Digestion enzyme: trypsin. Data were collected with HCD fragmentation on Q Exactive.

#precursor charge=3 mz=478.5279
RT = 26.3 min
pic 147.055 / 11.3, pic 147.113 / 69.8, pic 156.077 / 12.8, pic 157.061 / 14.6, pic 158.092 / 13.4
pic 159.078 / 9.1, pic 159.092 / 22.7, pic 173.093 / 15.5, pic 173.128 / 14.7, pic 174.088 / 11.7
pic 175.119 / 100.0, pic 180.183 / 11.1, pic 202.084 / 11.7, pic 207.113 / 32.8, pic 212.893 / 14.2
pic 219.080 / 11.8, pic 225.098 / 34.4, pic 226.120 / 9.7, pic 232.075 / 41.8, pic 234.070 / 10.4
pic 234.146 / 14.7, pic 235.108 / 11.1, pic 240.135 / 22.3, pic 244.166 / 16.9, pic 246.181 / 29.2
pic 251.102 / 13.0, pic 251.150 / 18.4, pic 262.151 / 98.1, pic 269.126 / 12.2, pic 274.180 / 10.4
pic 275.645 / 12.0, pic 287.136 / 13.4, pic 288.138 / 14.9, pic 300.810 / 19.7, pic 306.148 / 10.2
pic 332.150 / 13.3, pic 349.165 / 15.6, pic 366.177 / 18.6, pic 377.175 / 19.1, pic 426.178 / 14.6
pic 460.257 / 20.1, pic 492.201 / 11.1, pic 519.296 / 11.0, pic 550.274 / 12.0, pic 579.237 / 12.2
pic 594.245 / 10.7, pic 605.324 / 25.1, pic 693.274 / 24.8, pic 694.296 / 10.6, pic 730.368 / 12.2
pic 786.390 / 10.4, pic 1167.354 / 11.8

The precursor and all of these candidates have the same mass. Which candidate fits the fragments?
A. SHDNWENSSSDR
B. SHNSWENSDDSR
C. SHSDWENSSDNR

Candidate B. Match counts for b and y ions: 3 for A, 8 for B and 2 for C.

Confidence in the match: 0.99
Peak assignments: 158.092 y1-17 | 159.092 Imm-W | 175.119 y1 | 225.098 b2 | 262.151 y2 | 377.175 y3 | 426.178 b4 | 492.201 y4 | 579.237 y5 | 594.245 b5-18 | 693.274 y6